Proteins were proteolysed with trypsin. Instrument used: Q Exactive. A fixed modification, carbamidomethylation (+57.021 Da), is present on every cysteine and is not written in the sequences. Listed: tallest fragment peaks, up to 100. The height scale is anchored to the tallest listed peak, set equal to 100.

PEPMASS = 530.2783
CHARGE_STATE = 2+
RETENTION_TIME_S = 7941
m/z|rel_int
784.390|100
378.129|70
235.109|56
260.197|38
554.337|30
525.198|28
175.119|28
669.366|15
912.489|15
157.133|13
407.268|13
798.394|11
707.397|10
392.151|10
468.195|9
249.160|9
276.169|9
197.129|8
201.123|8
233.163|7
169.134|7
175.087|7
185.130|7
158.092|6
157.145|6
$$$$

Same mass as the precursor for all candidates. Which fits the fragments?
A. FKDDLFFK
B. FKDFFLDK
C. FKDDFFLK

(C)

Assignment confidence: 0.99
Matched peaks:
| m/z | ion |
|---|---|
| 260.197 | y2 |
| 276.169 | b2 |
| 378.129 | internal DDF |
| 407.268 | y3 |
| 525.198 | internal DDFF |
| 554.337 | y4 |
| 669.366 | y5 |
| 784.390 | y6 |
| 912.489 | y7 |